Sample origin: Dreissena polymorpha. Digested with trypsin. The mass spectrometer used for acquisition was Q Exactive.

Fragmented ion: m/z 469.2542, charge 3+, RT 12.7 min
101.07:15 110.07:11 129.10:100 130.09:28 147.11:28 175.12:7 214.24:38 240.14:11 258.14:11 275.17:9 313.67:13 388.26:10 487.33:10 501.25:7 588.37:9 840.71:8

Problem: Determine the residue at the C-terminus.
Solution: K, lysine.

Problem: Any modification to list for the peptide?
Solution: Affirmative: oxidation on M5.

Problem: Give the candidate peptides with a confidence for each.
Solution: KREEM[Oxidation]QTVLQK
Certainty: 0.99

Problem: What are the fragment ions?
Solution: 101.07: imm. Q, 129.10: y1-H2O, 130.09: y1-NH3, 147.11: y1, 258.14: y2-NH3, 275.17: y2, 388.26: y3, 487.33: y4, 588.37: y5

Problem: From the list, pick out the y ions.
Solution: y1, y2, y3, y4 and y5.

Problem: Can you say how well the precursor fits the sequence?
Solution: The theoretical m/z is 469.2538, which gives an error of +0.9 ppm.